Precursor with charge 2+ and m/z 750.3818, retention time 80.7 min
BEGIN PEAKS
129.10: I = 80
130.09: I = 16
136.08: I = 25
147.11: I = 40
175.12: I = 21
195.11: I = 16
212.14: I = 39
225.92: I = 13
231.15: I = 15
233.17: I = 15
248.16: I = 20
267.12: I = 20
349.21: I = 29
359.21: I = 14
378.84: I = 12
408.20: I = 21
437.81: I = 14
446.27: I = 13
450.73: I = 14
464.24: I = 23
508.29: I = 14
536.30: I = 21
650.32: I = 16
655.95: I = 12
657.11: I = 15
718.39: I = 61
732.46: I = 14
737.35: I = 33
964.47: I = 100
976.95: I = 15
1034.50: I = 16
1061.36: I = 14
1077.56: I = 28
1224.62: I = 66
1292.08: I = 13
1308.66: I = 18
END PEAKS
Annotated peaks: {"y9": 964.47, "y1-H2O": 129.10, "y11": 1224.62, "precursor-CH4SO^2+": 718.39, "y1": 147.11, "b2-CH4SO": 212.14, "y6": 737.35, "y3": 349.21, "y10": 1077.56, "y4": 464.24, "b4": 536.30, "int(M(ox)FI)": 408.20, "y2": 248.16, "y1-NH3": 130.09, "a4": 508.29, "b3-CH4SO": 359.21}
Suggested sequence: KM(ox)FIGGLSWDTTK
Match probability: 99%
Theoretical neutral mass: 1498.7490 Da
Error: +0.0 ppm
Intensity explained: 66%
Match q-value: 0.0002
From protein: Heterogeneous nuclear ribonucleoprotein D0 (HNRNPD, Q14103)
Organism: Homo sapiens
Specificity: one end was not made by the enzyme
Residues the ladder does not order: K1-M2, G5-L7, S8-W9

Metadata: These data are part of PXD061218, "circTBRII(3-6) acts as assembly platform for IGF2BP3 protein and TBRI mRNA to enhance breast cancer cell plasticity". Source organism: Homo sapiens. The sample: strain: MDA-MB-231; material: cell lysate; extract: RNA pull-down with biotinylated antisense probe, on-bead tryptic digest. Proteins were subjected to digestion with trypsin. Instrument used: Orbitrap Exploris 480. Fragmentation used: HCD.